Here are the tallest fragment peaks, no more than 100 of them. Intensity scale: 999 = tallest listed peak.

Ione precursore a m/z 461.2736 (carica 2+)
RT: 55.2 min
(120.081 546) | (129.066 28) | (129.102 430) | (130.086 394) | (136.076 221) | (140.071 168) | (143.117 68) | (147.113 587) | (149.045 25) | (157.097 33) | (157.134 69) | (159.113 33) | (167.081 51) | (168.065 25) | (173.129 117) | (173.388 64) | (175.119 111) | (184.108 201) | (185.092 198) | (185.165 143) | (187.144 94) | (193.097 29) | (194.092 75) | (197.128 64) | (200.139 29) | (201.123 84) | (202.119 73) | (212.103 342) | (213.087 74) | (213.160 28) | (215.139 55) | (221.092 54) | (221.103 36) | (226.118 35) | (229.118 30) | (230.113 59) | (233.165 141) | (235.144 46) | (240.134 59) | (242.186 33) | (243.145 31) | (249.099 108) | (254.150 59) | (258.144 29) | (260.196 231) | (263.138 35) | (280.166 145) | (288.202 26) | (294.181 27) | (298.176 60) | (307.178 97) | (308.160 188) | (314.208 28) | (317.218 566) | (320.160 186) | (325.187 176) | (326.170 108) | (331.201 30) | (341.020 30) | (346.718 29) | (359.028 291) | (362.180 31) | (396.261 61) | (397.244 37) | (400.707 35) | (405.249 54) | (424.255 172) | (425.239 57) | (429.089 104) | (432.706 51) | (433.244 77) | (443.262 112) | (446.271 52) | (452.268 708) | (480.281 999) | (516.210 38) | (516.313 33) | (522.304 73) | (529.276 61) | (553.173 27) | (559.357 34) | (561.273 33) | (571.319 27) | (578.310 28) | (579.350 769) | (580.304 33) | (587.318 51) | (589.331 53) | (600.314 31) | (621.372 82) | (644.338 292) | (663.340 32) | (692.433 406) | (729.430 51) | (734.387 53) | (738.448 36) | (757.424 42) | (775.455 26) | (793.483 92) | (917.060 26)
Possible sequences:
#1 QTIVYGLK | confident, 99%
Matched intensity: 63%
Backbone bonds with an ion: 7 of 7
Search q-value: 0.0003
Annotated peaks:
| m/z | ion |
|---|---|
| 129.102 | y1-H2O |
| 130.086 | y1-NH3 |
| 136.076 | immonium Y |
| 147.113 | y1 |
| 185.165 | IV-CO internal |
| 187.144 | TI-CO internal |
| 193.097 | YG-CO internal |
| 197.128 | TI-H2O internal |
| 202.119 | a2 |
| 212.103 | b2-H2O |
| 213.087 | b2-NH3 |
| 213.160 | IV internal |
| 215.139 | TI internal |
| 221.092 | YG internal |
| 230.113 | b2 |
| 235.144 | VY-CO internal |
| 242.186 | y2-H2O |
| 260.196 | y2 |
| 263.138 | VY internal |
| 314.208 | TIV internal |
| 317.218 | y3 |
| 320.160 | VYG internal |
| 325.187 | b3-H2O |
| 326.170 | b3-NH3 |
| 346.718 | y6^2+ |
| 397.244 | y7^2+ |
| 424.255 | b4-H2O |
| 425.239 | b4-NH3 |
| 433.244 | IVYG internal |
| 452.268 | p-H2O^2+ |
| 480.281 | y4 |
| 579.350 | y5 |
| 587.318 | b5-H2O |
| 644.338 | b6-H2O |
| 692.433 | y6 |
| 757.424 | b7-H2O |
| 793.483 | y7 |

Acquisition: Label-free metaproteomics of stool microbes from healthy volunteers and ulcerative colitis patients, run in parallel with 16S rRNA sequencing, to find proteins differing between the groups. A subset of samples was also enriched with a biotinylated fluorophosphonate probe to profile active serine hydrolases. Experimental condition: organism: human gut microbiota; material: fecal microbes (stool). The protease used was trypsin. Instrument: Orbitrap Fusion, HCD.